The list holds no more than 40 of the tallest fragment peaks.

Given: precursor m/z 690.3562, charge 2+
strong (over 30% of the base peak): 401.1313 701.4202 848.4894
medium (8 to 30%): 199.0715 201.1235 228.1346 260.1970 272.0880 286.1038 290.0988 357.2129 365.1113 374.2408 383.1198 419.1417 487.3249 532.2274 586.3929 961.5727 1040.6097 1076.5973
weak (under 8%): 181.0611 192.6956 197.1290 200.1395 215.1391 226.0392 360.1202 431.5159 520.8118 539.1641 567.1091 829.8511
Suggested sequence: [Acetyl]-SSSDIFDVLNIK 99%
Mods: acetylation on the N-terminus
Calculated monoisotopic mass: 1378.6980 Da
Precursor error: -0.1 ppm
Matched intensity: 77%
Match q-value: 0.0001
From protein: SWR1-complex protein 4 (SWC4, P53201)
Observed mass: 1378.698 Da
Stretches of unproven order: S1-S3, I11-K12
Peak labels:
260.1970	y2
374.2408	y3
487.3249	y4
586.3929	y5
701.4202	y6
848.4894	y7
961.5727	y8
1076.5973	y9
419.1417	b4
532.2274	b5
357.2129	y3-NH3
199.0715	b2-H2O
286.1038	b3-H2O
401.1313	b4-H2O
200.1395	internal LN-CO
228.1346	internal LN
272.0880	internal SSD-H2O
290.0988	internal SSD

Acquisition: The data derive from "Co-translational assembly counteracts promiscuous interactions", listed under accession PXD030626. This sample is of Saccharomyces cerevisiae origin. Conditions of this sample: material: affinity pull-down eluate. Digestion enzyme: trypsin. Spectra from Orbitrap Fusion Lumos. Processing: isotope clusters collapsed and converted to charge 1; other peaks left as measured.